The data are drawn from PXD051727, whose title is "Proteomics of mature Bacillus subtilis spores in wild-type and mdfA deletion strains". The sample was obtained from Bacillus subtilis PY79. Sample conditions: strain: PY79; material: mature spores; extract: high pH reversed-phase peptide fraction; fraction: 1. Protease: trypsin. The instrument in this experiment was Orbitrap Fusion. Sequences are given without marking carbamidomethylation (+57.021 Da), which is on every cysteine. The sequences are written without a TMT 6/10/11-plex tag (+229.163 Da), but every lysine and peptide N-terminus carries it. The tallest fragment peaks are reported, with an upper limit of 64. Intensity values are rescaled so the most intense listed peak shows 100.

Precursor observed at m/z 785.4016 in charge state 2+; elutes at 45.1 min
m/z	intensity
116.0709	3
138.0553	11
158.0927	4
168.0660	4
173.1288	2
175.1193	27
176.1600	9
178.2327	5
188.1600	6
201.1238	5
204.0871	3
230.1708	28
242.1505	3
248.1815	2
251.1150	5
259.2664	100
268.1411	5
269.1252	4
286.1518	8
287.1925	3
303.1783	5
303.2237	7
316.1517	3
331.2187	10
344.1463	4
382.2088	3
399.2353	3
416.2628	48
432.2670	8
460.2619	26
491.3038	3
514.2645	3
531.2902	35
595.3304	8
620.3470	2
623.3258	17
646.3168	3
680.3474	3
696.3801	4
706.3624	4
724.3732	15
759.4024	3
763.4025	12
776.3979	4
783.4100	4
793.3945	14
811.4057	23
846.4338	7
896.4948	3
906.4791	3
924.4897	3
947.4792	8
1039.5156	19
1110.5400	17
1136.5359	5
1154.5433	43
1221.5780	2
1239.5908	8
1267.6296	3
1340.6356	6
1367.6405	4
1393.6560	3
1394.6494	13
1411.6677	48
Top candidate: TEYTSIDDLQR, probability 99%
Modifications: only the fixed ones
Molecular formula: C64[13C]4H109N16[15N]O25
Theoretical neutral mass: 1568.7885 Da
Precursor mass error: +0.1 ppm
Bond coverage: 10 of 10
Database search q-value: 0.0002
Protein match: Chorismate synthase (aroF, A3F3H2)
Order not fixed by the main ion series: none
Ion assignments:
116.0709	3	none
138.0553	11	none
158.0927	4	y1-NH3
168.0660	4	none
173.1288	2	internal SI-CO
175.1193	27	y1
176.1600	9	none
178.2327	5	none
188.1600	6	none
201.1238	5	internal SI
204.0871	3	none
230.1708	28	tag ion
242.1505	3	internal LQ
248.1815	2	none
251.1150	5	none
259.2664	100	none
268.1411	5	none
269.1252	4	none
286.1518	8	y2-NH3
287.1925	3	none
303.1783	5	y2
303.2237	7	a1
316.1517	3	internal SID
331.2187	10	b1
344.1463	4	internal IDD
382.2088	3	none
399.2353	3	y3-NH3
416.2628	48	y3
432.2670	8	a2
460.2619	26	b2
491.3038	3	none
514.2645	3	y4-NH3
531.2902	35	y4
595.3304	8	a3
620.3470	2	none
623.3258	17	b3
646.3168	3	y5
680.3474	3	none
696.3801	4	a4
706.3624	4	b4-H2O
724.3732	15	b4
759.4024	3	y6
763.4025	12	none
776.3979	4	parent-H2O²⁺
783.4100	4	a5
793.3945	14	b5-H2O
811.4057	23	b5
846.4338	7	y7
896.4948	3	a6
906.4791	3	b6-H2O
924.4897	3	b6
947.4792	8	y8
1039.5156	19	b7
1110.5400	17	y9
1136.5359	5	b8-H2O
1154.5433	43	b8
1221.5780	2	y10-H2O
1239.5908	8	y10
1267.6296	3	b9
1340.6356	6	none
1367.6405	4	none
1393.6560	3	none
1394.6494	13	none
1411.6677	48	none